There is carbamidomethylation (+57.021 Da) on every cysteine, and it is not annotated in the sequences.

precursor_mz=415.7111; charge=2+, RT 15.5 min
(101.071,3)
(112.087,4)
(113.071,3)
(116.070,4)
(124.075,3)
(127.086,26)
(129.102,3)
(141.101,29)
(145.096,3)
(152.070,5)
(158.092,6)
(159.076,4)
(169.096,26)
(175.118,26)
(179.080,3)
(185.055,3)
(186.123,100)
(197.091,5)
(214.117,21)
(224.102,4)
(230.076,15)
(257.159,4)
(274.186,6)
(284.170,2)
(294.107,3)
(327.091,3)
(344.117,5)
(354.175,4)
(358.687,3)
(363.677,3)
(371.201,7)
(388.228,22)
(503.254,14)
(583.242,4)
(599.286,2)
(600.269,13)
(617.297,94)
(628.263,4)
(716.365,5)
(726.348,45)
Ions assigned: y1 +R 175.118; y2 +V 274.186; y3 +N 388.228; y4 +D 503.254; y5 +N 617.297; y6 +V 716.365; y6^2 358.687; b2 +NV 214.117; y1-17 158.092; y2-17 257.159; y3-17 371.201; y5-18 599.286; y5-17 600.269; b2-17 197.091; a2 186.123; internal ND 230.076; internal NDN 344.117; immonium R-17 112.087
Peptide candidates: {"NVNDNVR": "near certain, 99%"}
PTMs: none
Theoretical neutral mass: 829.4042 Da
Precursor error: +4.1 ppm
From protein: Vitellogenin domain-containing protein (Bm14109, A0A4E9FEZ1)
Residues: 2043-2049
Neutral mass: 829.408 Da

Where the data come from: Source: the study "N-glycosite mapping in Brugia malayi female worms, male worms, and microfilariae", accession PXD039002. Organism of origin: Brugia malayi. Conditions of this sample: material: whole worms; time: adult male; treatment: PNGase F deglycosylation in 18O water; extract: total tryptic peptides (no enrichment). Digestion enzyme: trypsin. The mass spectrometer was Q Exactive.